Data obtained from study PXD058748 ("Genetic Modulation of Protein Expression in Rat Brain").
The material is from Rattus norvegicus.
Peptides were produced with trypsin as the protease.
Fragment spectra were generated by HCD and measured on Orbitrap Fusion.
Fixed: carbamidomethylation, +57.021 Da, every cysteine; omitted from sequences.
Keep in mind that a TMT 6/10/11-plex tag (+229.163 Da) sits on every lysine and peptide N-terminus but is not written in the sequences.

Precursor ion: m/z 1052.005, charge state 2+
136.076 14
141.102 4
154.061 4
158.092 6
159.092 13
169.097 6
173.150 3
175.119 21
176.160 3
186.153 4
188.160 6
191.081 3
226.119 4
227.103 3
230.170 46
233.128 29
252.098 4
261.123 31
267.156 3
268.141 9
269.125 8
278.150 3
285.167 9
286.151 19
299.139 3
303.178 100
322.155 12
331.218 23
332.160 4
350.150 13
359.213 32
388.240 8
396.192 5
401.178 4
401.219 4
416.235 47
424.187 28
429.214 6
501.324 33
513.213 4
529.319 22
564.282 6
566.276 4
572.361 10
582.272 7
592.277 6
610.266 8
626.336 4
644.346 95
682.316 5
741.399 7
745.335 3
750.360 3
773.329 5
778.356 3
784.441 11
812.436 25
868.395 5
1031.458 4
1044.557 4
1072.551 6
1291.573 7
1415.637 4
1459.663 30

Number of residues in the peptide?
15 residues.

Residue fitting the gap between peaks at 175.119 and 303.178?
The spacing of 128.059 matches glutamine (Q), whose residue mass is 128.059.

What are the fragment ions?
136.076 immonium Y | 141.102 internal PA-CO | 158.092 y1-NH3 | 159.092 immonium W | 169.097 internal PA | 175.119 y1 | 230.170 intact tag | 233.128 internal PY-CO | 261.123 internal PY | 285.167 y2-H2O | 286.151 y2-NH3 | 303.178 y2 | 322.155 internal YW-CO | 331.218 a1 | 332.160 internal APY | 350.150 internal YW | 359.213 b1 | 388.240 a2 | 401.178 y3-NH3 | 416.235 b2 | 424.187 internal PYY | 429.214 internal PAPY | 501.324 a3 | 513.213 internal YYW | 529.319 b3 | 592.277 internal PAPYY | 610.266 internal PYYW | 626.336 b4-H2O | 644.346 b4 | 682.316 y5 | 741.399 b5 | 773.329 internal PYYWY | 778.356 internal PAPYYW | 784.441 a6 | 812.436 b6 | 868.395 y6 | 1031.458 y7 | 1044.557 a8 | 1072.551 b8 | 1291.573 y9 | 1459.663 y11

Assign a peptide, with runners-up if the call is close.
EGIDPAPYYWYTDQR (99%)

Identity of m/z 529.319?
Peak at m/z 529.319, assigned b3: the first 3 residues (EGI), charge 1+.

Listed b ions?
b1, b2, b3, b4, b5, b6 and b8.

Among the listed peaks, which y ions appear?
y1, y2, y5, y6, y7, y9 and y11.